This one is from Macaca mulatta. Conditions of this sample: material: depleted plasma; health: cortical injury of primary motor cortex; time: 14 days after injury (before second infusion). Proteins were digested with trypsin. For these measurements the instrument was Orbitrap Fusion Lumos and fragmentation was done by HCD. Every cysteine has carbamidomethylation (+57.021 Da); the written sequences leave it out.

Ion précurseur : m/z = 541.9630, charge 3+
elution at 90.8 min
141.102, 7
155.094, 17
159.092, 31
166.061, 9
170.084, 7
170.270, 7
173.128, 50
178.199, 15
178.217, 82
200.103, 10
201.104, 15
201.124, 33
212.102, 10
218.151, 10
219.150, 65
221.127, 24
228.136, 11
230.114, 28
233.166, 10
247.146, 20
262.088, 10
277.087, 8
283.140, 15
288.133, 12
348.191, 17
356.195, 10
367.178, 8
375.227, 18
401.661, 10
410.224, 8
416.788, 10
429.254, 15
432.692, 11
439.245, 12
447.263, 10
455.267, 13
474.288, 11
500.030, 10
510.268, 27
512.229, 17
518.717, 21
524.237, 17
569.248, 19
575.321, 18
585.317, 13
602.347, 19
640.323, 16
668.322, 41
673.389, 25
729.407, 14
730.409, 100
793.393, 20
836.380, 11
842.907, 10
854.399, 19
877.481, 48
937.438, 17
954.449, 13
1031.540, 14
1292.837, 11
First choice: FVTVQATFGAQVVEK (confidence 0.99)
Modifications: none
Molecular formula: C75H118N18O22
Matched intensity: 36%
Bond coverage: 10 of 14
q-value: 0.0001
Observed mass: 1622.867 Da
Order taken from the database: F1-V2, A6-T7, V13-K15
Assignments:
| m/z | ion |
|---|---|
| 730.41 | y7 |
| 219.15 | a2 |
| 877.48 | y8 |
| 673.39 | y6 |
| 247.15 | b2 |
| 602.35 | y5 |
| 575.32 | b5 |
| 375.23 | y3 |
| 348.19 | b3 |
| 429.25 | b4-H2O |
| 1031.54 | y10-H2O |
| 729.41 | b7-H2O |
| 585.32 | y5-NH3 |
| 439.25 | y8++ |
| 474.29 | y4 |
| 447.26 | b4 |
| 356.20 | int. GAQV |